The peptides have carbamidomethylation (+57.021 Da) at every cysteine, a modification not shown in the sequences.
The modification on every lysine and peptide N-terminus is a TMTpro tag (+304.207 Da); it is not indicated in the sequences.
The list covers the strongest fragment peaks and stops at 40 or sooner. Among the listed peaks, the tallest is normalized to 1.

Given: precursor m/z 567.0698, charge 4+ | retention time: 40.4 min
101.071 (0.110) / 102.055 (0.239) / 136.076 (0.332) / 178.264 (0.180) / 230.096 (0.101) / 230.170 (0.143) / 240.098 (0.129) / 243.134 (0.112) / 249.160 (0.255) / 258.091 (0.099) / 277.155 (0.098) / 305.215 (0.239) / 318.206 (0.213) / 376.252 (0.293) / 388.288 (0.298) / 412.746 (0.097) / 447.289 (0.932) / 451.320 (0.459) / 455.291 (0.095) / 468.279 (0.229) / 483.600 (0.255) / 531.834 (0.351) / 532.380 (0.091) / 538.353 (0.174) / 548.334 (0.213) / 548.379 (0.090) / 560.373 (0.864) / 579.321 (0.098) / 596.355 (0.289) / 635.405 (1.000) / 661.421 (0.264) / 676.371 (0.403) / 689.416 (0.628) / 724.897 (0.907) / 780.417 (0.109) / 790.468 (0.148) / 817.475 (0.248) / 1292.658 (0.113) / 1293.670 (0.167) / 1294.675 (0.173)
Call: AALEQPCEGSLTRPK
Confidence: 0.99
Alternative assignments: none close
Mods: only the fixed ones; Calculated mass: 2264.2444 Da; Explained intensity: 63%; Bonds covered: 10 of 14; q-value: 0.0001; Order taken from the database: G9-R13
Fragment ions: 101.071: immonium Q; 102.055: immonium E; 230.096: internal PC-CO; 243.134: internal LE; 258.091: internal PC; 305.215: intact tag; 376.252: b1; 447.289: b2; 451.320: y1; 483.600: y10 3+; 531.834: y7 2+; 532.380: a3; 548.379: y2; 560.373: b3; 596.355: y8 2+; 661.421: a4; 676.371: y9 2+; 689.416: b4; 724.897: y10 2+; 780.417: y11-NH3 2+; 817.475: b5

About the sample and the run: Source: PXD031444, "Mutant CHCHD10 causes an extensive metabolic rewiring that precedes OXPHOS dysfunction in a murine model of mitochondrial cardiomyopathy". Material from Mus musculus was analysed. The sample: material: heart. The protease used was trypsin. Fragmentation by HCD; spectra measured on Orbitrap Fusion Lumos.